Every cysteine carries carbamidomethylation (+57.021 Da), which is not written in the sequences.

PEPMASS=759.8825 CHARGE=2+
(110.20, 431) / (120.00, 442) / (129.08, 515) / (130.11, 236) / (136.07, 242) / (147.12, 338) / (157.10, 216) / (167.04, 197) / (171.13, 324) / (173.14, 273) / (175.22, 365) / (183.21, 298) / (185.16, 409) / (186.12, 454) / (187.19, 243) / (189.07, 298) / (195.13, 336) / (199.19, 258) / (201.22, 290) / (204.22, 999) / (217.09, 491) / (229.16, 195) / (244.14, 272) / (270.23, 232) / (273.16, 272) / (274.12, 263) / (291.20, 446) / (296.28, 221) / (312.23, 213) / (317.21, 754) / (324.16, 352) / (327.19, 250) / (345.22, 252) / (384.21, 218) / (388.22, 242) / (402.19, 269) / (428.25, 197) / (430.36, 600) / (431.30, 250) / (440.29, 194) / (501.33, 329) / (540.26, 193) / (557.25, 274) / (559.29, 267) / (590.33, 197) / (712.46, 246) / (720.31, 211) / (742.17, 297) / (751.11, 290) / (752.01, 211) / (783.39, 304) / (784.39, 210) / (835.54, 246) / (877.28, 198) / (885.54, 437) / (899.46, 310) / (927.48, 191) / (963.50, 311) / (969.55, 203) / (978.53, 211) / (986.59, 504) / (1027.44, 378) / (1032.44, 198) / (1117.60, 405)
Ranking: {"TDGQMTNNNLLLGK": 0.99}
Modified residues: none
Monoisotopic mass: 1517.7508 Da
Error: -0.2 ppm
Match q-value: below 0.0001
Observed mass: 1517.750 Da
Identified fragments:
y(1) 147.12
y(2) 204.22
y(3) 317.21
y(4) 430.36
y(8) 885.54
y(9) 986.59
y(10) 1117.60
y(10)^2 559.29
b(2) 217.09
b(3) 274.12
b(4) 402.19
y(1)-H2O 129.08
y(2)-H2O 186.12
y(9)-NH3 969.55
b(4)-H2O 384.21
a(2) 189.07
a(7) 720.31
precursor-H2O^2 751.11

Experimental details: Recorded for this sample: organism: Salmonella enterica serovar Typhimurium; material: cells; medium: M9CA medium with glucose. enzyme=trypsin. Mass spectrometer used: Orbitrap Fusion Lumos. Fragment m/z values are accurate only to about 0.5.